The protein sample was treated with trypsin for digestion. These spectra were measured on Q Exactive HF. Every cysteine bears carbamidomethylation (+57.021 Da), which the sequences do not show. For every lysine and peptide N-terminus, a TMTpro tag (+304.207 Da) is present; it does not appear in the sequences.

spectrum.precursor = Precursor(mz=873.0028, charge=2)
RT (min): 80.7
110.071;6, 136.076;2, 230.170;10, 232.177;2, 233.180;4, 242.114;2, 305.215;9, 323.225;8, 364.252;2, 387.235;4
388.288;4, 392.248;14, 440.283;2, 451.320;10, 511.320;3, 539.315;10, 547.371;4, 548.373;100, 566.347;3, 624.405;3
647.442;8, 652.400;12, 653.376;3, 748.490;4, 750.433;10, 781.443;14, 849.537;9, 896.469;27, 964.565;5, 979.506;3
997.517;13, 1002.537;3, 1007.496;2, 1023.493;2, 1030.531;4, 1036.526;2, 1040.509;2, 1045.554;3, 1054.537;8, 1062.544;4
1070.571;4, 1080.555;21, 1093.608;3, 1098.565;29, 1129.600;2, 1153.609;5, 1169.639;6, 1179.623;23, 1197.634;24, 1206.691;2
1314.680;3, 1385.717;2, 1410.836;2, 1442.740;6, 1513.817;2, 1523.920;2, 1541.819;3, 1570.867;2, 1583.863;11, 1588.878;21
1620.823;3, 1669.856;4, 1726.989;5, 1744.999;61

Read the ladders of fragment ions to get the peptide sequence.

The precursor appears at m/z 873.0028 with charge 2+; its neutral mass is 1743.991 Da.

y-ion ladder, read starting at the C-terminus, from H2O plus a proton (19.018):
y1 451.320: +432.302 = K(+304.21)
y2 548.373: +97.053 = P
y3 647.442: +99.069 = V
y4 748.490: +101.048 = T
y5 849.537: +101.047 = T
y6 964.565: +115.028 = D
y7 1093.608: +129.043 = E
y8 1206.691: +113.083 = L/I
From the last y ion to the intact peptide (MH+): 538.31 = a gap that may be A + Y, or F + S, or H + P, after taking off the terminal +304.21 (this step gives no order)

The b ladder begins at 1.007 (a proton) and is read from the N-terminus:
b1 392.248: +391.241 = S with the terminal +304.21
b2 539.315: +147.067 = F
b3 652.400: +113.085 = L/I
b4 781.443: +129.043 = E
b5 896.469: +115.026 = D
b6 997.517: +101.048 = T
b7 1098.565: +101.048 = T
b8 1197.634: +99.069 = V
Delta (MH+ - H2O - last b): 529.35 = a gap that may be K(+304.21) + P (this step gives no order)

Match: SFLEDTTVPK, calculated mass 1743.990 Da. The ladders do not distinguish L from I.

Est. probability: 0.99
Peak labels:
305.215: tag ion
364.252: a1
392.248: b1
451.320: y1
511.320: a2
539.315: b2
548.373: y2
624.405: a3
647.442: y3
652.400: b3
748.490: y4
781.443: b4
849.537: y5
896.469: b5
964.565: y6
979.506: b6-H2O
997.517: b6
1070.571: a7
1080.555: b7-H2O
1093.608: y7
1098.565: b7
1169.639: a8
1179.623: b8-H2O
1197.634: b8
1206.691: y8
1744.999: precursor